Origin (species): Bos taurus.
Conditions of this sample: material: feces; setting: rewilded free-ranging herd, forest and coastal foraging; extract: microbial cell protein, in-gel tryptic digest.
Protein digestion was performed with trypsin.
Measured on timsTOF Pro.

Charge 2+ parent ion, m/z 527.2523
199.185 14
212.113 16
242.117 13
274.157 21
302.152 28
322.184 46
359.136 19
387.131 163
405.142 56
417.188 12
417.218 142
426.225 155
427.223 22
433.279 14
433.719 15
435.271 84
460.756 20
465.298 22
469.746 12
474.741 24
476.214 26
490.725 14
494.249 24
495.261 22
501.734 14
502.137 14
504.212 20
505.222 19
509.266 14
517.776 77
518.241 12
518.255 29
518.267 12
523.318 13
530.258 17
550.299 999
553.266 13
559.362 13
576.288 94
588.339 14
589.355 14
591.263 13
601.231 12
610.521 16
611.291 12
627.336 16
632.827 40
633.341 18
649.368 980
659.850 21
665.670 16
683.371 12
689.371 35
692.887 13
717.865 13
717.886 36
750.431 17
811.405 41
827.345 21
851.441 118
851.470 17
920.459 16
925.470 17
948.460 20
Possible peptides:
1) DSW[+15.9949]VDIFR	highly likely, 90%
Formula: C48H68N12O15
Mass error: -2.5 ppm
Intensity explained: 75%
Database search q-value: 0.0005
Source protein: Vitronectin (VTN, Q3ZBS7)
Protein positions: 307-314
Species: Bos taurus
Order not shown by the fragments: F7-R8
Ions assigned:
| m/z | ion |
|---|---|
| 550.299 | y4 |
| 649.368 | y5 |
| 387.131 | b3-H2O |
| 426.225 | y6^2 |
| 417.218 | y6-H2O^2 |
| 851.441 | y6 |
| 435.271 | y3 |
| 405.142 | b3 |
| 322.184 | y2 |
| 518.255 | parent-H2O^2 |
| 302.152 | internal-W[+15.9949]V |
| 476.214 | a4 |
| 274.157 | internal-W[+15.9949]V-CO |
| 504.212 | b4 |
| 530.258 | internal-W[+15.9949]VDI |
| 920.459 | y7-H2O |
| 469.746 | y7^2 |
| 601.231 | b5-H2O |